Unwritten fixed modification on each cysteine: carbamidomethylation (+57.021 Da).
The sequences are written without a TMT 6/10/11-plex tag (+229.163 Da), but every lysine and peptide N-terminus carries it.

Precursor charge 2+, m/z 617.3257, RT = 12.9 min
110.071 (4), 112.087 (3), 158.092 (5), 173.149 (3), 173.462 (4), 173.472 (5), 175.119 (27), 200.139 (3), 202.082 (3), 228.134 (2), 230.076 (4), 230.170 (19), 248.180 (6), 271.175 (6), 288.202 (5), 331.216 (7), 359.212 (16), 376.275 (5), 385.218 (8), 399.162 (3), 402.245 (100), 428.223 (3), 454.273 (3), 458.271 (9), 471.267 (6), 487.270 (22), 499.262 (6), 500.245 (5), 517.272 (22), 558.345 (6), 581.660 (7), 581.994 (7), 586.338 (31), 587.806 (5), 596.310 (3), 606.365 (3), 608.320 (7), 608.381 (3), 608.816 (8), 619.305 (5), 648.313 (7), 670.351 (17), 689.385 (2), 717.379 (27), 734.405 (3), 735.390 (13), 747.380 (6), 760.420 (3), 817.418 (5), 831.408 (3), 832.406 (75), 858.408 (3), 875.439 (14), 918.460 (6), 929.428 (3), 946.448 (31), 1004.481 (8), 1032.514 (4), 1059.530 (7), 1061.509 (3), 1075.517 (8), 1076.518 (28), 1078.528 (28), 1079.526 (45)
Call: EQVMN[Deamidated]NIR - 99%
Mods: deamidation on N5
Molecular formula: C48[13C]4H89N14[15N]O17S
Calculated mass: 1232.6386 Da
Backbone bonds with an ion: 7 of 7
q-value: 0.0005
Source protein: RRM domain-containing protein (CTHT_0048550, G0SB16)
Residues: 231-238
Organism: Chaetomium thermophilum
Measured neutral mass: 1232.637 Da
Explained peaks: 175.119 [y1] | 288.202 [y2] | 402.245 [y3] | 517.272 [y4] | 648.313 [y5] | 747.380 [y6] | 875.439 [y7] | 359.212 [b1] | 487.270 [b2] | 586.338 [b3] | 717.379 [b4] | 832.406 [b5] | 946.448 [b6] | 1059.530 [b7] | 158.092 [y1-NH3] | 271.175 [y2-NH3] | 385.218 [y3-NH3] | 499.262 [y4-H2O] | 500.245 [y4-NH3] | 858.408 [y7-NH3] | 929.428 [b6-NH3] | 331.216 [a1] | 558.345 [a3] | 689.385 [a4] | 608.320 [prec-H2O^2] | 608.816 [prec-NH3^2] | 200.139 [int. QV-CO] | 202.082 [int. N[Deamidated]N-CO] | 228.134 [int. QV] | 230.076 [int. N[Deamidated]N] | 112.087 [immonium R-NH3] | 230.170 [tag ion]

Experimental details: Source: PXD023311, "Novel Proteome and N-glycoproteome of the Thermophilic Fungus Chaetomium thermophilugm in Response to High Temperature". This sample is of Thermochaetoides thermophila origin. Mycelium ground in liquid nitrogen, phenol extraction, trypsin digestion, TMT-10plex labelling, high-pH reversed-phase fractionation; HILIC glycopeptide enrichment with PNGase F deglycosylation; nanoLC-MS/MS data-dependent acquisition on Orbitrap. Conditions of this sample: strain: CGMCC 3.17990; material: mycelium; medium: CCM medium; time: 3 days growth; temperature: 30, 50 and 55 °C mixed in one TMT set; fraction: 4. Protease used: trypsin. Run on Q Exactive Plus, fragmented with HCD.